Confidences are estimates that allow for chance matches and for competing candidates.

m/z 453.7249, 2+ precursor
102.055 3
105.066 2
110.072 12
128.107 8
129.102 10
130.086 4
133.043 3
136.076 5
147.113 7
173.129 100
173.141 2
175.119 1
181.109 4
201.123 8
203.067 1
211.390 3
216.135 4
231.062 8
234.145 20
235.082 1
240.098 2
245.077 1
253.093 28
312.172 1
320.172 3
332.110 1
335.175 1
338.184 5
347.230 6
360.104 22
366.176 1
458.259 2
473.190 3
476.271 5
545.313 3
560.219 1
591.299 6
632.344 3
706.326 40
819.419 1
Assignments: 102.055 imm E; 129.102 y1-H2O; 130.086 y1-NH3; 147.113 y1; 173.129 a2; 201.123 b2; 203.067 int(DD-CO); 216.135 y2-H2O; 231.062 int(DD); 234.145 y2; 245.077 int(DE); 347.230 y3; 360.104 int(DDE); 458.259 y4-H2O; 473.190 int(IDDE); 476.271 y4; 560.219 b5; 591.299 y5; 706.326 y6
Interpretation: SIDDEISK, 0.50; else SLDDEISK, 0.50
Neutral mass: 905.435 Da

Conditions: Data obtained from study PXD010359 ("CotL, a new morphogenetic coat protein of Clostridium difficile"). The sample material stems from Clostridioides difficile 630. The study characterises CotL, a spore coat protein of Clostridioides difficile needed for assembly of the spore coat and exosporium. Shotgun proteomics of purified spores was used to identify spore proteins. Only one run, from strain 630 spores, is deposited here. Recorded for this sample: strain: 630; material: spores; extract: total spore proteins, urea 8 M. Proteolysis: trypsin. Measured on Q Exactive HF (HCD).